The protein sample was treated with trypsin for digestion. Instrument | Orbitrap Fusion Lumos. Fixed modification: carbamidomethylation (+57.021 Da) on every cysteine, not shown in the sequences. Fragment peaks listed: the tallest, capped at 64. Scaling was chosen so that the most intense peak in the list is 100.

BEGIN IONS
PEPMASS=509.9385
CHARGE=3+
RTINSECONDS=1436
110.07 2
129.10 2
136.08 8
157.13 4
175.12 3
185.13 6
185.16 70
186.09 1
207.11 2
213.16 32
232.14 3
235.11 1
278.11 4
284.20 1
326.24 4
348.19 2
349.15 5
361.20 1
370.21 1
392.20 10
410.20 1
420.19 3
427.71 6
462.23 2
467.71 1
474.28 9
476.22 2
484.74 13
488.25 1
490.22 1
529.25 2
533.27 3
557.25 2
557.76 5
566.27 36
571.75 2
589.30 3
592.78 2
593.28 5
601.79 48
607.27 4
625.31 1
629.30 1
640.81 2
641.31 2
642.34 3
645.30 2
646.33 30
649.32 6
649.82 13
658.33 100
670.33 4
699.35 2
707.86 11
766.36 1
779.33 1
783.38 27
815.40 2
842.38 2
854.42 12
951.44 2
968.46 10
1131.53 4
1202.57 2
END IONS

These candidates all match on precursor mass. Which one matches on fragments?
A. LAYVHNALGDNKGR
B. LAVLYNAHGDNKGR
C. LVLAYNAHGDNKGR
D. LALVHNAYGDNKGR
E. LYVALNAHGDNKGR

Candidate C: LVLAYNAHGDNKGR. Tally of matched b and y ions: 8 for A, 16 for B, 19 for C, 9 for D and 12 for E.

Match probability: 99%
Assigned peaks: Imm-H (110.07), Imm-Y (136.08), internal-LA-CO (157.13), y1 (175.12), internal-LA (185.13), a2 (185.16), internal-NA (186.09), internal-AY-CO (207.11), b2 (213.16), y2 (232.14), internal-AY (235.11), internal-YN (278.11), internal-VLA (284.20), b3 (326.24), internal-LAY (348.19), internal-AYN (349.15), y7++ (392.20), internal-AYNA (420.19), y8++ (427.71), internal-LAYN (462.23), y4 (474.28), y9-NH3++ (476.22), y9++ (484.74), y10-NH3++ (557.76), y10++ (566.27), y5 (589.30), y11-H2O++ (592.78), y11-NH3++ (593.28), y11++ (601.79), y6-NH3 (629.30), y6 (646.33), y12-H2O++ (649.32), y12-NH3++ (649.82), y12++ (658.33), y13-NH3++ (699.35), y13++ (707.86), y7-NH3 (766.36), y7 (783.38), y8 (854.42), y9-NH3 (951.44), y9 (968.46), y10 (1131.53), y11 (1202.57)